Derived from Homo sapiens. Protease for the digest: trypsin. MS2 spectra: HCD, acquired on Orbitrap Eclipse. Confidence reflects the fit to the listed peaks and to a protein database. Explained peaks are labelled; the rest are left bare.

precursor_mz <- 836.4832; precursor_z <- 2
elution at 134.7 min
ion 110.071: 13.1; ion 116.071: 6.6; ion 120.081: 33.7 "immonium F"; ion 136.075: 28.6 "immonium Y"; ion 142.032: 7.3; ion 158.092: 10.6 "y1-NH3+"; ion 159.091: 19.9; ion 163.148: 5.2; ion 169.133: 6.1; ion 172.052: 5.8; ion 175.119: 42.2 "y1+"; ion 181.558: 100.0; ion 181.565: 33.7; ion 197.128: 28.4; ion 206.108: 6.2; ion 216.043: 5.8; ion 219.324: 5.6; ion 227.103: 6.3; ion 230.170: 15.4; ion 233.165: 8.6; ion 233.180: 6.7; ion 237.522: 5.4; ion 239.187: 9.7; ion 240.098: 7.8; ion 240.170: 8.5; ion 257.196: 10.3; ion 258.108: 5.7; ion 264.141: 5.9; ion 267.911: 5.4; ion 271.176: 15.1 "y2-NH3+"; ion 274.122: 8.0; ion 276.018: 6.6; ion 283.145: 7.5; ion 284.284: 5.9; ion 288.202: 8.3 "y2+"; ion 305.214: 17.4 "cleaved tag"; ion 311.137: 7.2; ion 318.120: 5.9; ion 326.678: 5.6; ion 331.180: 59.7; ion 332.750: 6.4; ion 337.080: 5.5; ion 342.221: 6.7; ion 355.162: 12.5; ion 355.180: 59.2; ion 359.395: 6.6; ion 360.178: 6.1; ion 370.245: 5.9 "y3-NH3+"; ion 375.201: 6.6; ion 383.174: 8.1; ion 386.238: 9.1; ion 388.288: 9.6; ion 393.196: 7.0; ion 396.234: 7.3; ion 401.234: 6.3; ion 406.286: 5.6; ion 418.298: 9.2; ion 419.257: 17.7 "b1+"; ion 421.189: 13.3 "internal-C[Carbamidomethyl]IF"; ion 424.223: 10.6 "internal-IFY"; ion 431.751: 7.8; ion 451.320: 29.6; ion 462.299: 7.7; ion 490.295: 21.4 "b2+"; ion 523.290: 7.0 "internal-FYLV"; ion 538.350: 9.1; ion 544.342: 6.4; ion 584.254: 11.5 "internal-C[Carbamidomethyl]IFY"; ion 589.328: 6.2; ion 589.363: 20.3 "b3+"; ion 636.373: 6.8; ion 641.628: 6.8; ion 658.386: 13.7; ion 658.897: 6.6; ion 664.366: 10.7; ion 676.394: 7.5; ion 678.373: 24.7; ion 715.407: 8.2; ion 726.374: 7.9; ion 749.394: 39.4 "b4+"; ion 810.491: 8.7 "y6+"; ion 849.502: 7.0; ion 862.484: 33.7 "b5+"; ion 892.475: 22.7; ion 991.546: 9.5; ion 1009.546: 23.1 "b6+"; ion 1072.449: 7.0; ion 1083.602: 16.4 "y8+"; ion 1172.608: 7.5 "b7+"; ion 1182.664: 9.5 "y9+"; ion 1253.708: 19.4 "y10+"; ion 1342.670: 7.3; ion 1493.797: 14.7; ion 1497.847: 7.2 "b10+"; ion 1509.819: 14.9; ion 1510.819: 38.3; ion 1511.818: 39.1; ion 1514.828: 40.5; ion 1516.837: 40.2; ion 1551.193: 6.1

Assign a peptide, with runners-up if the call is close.
1) [TMTpro]-NAVC[Carbamidomethyl]IFYLVLR (secure)

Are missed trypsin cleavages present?
It has none.

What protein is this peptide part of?
Squalene synthase (FDFT1, P37268), residues 67 to 77.

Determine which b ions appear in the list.
b1, b2, b3, b4, b5, b6, b7 and b10.

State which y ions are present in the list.
y1, y2, y6, y8, y9 and y10.